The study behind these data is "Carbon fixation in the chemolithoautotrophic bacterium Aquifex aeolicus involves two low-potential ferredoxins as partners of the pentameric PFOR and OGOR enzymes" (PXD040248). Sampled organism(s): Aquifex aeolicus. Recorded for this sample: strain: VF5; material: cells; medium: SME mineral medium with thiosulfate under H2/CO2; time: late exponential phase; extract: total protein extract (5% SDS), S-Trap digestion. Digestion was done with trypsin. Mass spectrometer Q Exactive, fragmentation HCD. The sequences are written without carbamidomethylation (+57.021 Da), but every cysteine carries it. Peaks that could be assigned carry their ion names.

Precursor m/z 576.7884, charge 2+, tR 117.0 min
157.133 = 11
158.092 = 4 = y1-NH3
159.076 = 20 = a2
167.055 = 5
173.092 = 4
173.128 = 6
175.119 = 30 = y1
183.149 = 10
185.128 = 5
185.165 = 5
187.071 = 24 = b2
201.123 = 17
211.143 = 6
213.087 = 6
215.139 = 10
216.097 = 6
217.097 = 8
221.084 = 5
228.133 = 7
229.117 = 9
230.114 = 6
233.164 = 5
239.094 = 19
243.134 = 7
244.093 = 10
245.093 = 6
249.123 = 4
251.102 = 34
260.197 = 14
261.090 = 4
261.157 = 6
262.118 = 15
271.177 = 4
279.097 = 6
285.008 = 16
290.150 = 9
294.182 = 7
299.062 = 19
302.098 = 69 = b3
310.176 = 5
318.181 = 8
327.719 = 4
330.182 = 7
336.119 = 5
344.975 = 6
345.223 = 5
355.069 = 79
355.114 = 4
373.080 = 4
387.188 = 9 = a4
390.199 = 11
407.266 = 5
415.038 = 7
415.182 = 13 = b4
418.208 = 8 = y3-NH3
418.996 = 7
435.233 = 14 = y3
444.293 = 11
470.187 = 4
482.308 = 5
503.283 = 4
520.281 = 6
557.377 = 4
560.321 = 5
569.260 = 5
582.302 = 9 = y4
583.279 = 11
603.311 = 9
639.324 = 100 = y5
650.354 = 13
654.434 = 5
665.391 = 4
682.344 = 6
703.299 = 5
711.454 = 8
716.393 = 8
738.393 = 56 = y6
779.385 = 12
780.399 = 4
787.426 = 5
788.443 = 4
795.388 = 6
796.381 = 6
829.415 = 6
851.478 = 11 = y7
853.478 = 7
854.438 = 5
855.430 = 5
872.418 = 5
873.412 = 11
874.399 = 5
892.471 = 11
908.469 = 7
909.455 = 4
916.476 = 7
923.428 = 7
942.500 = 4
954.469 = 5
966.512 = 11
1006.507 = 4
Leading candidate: DADLVGFPYR
Confidence: 0.99
Chemical formula: C53H77N13O16 | Calculated monoisotopic mass: 1151.5611 Da | Mass error: +1.0 ppm | Matched intensity: 34% | Bonds covered: 7 of 9 | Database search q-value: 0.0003 | Protein's organism: Aquifex aeolicus | Neutral mass: 1151.562 Da | Peptide ends: one end was not made by the enzyme | Residues the ladder does not order: D1-A2, P8-Y9